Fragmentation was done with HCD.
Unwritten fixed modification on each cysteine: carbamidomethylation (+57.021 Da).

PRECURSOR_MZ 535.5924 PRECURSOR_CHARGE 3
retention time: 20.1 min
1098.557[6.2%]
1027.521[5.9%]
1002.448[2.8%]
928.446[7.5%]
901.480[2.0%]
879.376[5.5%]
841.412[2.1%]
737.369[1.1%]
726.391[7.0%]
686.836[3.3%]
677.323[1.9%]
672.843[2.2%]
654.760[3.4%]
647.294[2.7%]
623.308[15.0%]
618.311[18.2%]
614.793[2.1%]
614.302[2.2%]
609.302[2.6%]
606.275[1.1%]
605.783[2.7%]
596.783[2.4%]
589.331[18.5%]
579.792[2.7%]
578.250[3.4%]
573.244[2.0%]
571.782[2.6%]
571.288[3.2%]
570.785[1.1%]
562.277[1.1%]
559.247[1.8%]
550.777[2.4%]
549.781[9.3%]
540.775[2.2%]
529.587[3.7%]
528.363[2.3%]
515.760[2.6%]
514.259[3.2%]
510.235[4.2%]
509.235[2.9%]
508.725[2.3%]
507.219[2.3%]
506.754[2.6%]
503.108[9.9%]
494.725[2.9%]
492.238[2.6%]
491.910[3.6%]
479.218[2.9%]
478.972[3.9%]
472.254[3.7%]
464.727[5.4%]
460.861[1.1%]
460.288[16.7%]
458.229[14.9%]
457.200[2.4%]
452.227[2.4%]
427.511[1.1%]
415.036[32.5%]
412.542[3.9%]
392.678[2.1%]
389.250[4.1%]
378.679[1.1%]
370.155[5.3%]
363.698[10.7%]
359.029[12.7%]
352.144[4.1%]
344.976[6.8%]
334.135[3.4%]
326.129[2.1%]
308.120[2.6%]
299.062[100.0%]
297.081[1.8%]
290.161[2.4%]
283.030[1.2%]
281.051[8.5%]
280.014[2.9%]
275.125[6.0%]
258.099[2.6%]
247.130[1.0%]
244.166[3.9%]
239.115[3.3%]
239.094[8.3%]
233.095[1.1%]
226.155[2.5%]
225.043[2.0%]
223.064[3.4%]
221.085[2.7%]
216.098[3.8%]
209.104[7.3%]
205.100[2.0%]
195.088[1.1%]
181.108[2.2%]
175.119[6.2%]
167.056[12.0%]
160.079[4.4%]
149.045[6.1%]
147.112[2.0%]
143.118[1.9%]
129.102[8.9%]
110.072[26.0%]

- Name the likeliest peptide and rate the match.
  MTHHAVSDHEATLR
How sure: 0.99

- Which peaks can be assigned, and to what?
  175.119: y1
389.250: y3
460.288: y4
589.331: y5
726.391: y6
363.698: y6++
841.412: y7
928.446: y8
464.727: y8++
1027.521: y9
514.259: y9++
1098.557: y10
549.781: y10++
618.311: y11++
412.542: y11+++
686.836: y12++
458.229: y12+++
737.369: y13++
491.910: y13+++
233.095: b2
370.155: b3
507.219: b4
578.250: b5
677.323: b6
879.376: b8
508.725: b9++
573.244: b10++
540.775: y10-H2O++
609.302: y11-H2O++
352.144: b3-H2O
205.100: a2
479.218: a4
529.587: parent-H2O+++
110.072: imm. H